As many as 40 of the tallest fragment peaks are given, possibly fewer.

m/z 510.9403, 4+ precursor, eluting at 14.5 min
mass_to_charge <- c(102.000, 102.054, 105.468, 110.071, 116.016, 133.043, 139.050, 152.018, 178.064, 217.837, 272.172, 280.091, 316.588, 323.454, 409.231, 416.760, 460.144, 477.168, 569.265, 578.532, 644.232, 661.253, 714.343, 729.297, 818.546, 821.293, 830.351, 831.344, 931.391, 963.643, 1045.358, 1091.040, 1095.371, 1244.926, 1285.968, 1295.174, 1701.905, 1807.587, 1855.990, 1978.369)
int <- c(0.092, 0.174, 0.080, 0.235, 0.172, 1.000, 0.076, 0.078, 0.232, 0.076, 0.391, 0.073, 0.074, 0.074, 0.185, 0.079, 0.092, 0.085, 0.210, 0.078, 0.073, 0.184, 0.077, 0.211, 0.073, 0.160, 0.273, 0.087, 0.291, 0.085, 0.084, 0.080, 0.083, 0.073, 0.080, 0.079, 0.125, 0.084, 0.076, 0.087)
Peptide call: C[Carbamidomethyl]C[Carbamidomethyl]RPSC[Carbamidomethyl]C[Carbamidomethyl]ETTC[Carbamidomethyl]C[Carbamidomethyl]HPR
Reliability: very strong, 99%
Modified residues: carbamidomethylation on C1, carbamidomethylation on C2, carbamidomethylation on C6, carbamidomethylation on C7, carbamidomethylation on C11 and carbamidomethylation on C12; Formula: C74H121N29O27S6; Calculated mass: 2039.7311 Da; Error: +0.5 ppm; Explained intensity: 60%; Protein: Keratin-associated protein 4-9 (KRTAP4-9, Q9BYQ8); Protein positions: 104-118; Species: Homo sapiens; Measured neutral mass: 2039.732 Da; Residues the ladder does not order: C1-R3, P4-S5, C7-E8, P14-R15
Fragment matches: 272.172: y(2) | 409.231: y(3) | 569.265: y(4) | 729.297: y(5) | 830.351: y(6) | 931.391: y(7) | 477.168: b(3) | 661.253: b(5) | 821.293: b(6) | 460.144: b(3)-NH3 | 644.232: b(5)-NH3 | 133.043: a(1) | 102.054: imm(E) | 110.071: imm(H)

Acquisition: organism=Homo sapiens. Fragmentation = HCD.